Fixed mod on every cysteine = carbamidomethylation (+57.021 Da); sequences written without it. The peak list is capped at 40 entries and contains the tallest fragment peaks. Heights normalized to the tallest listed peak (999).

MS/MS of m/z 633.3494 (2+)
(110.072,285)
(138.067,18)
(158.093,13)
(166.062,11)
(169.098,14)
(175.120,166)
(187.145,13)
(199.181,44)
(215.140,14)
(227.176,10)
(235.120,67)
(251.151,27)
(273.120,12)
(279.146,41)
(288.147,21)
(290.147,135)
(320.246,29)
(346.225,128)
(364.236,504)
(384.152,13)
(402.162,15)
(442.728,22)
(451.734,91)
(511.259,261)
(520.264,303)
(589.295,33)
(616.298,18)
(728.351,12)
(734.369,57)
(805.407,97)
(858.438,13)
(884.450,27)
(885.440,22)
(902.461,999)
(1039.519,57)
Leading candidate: LIHPATTLEDR (0.99)
Formula: C55H92N16O18
Bond coverage: 6 of 10
Source protein: Protein Smaug homolog 2 (SAMD4B, Q5PRF9)
Position in protein: 130-140
Species: Homo sapiens
Assigned peaks: y1 = 175.120, y2 = 290.147, y6 = 734.369, y7 = 805.407, y8 = 902.461, y8^2 = 451.734, y9 = 1039.519, y9^2 = 520.264, b2 = 227.176, b3 = 364.236, y1-NH3 = 158.093, y2-NH3 = 273.120, y3-NH3 = 402.162, y5-NH3 = 616.298, y8-H2O = 884.450, y8-NH3 = 885.440, y8-H2O^2 = 442.728, y9-H2O^2 = 511.259, b3-H2O = 346.225, a2 = 199.181, PA internal = 169.098, TL-CO internal = 187.145, TL internal = 215.140, HP internal = 235.120, IH internal = 251.151, Imm-H = 110.072

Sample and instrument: Species of origin: Homo sapiens. Fragmented by HCD.